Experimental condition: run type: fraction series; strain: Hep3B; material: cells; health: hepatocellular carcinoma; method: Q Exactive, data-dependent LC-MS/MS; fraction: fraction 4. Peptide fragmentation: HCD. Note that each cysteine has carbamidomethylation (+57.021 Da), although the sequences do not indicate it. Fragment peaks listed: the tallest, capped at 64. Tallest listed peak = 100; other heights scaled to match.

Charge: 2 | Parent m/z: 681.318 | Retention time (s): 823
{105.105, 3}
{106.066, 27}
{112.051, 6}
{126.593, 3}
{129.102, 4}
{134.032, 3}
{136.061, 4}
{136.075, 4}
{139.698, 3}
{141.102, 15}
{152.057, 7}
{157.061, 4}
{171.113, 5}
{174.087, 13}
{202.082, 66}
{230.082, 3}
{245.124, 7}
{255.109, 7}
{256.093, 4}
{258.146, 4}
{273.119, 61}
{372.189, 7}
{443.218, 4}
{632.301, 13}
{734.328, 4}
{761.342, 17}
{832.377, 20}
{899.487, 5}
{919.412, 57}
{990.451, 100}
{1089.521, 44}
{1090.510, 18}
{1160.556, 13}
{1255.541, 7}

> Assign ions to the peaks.
632.30 (y(5)); 761.34 (y(6) +E); 832.38 (y(7) +A); 919.41 (y(8) +S); 990.45 (y(9) +A); 1089.52 (y(10) +V); 1160.56 (y(11) +A); 202.08 (b(2) +NS); 273.12 (b(3) +A); 372.19 (b(4) +V); 255.11 (b(3)-H2O); 256.09 (b(3)-NH3); 174.09 (a(2)); 245.12 (a(3)); 171.11 (internal AV); 258.15 (internal SAV)

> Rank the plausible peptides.
NSAVASAEEEQAR (99%)

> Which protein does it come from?
Golgin subfamily A member 2 (GOLGA2, Q08379), residues 741 to 753; it is shared, with other genes numbering 1.

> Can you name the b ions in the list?
b2, b3 and b4.

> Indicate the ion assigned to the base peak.
For m/z 990.451, the assignment is y(9): the last 9 residues (ASAEEEQAR), charge 1+.

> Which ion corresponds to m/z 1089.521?
Identity of m/z 1089.521: y(10) - the last 10 residues (VASAEEEQAR), charge 1+.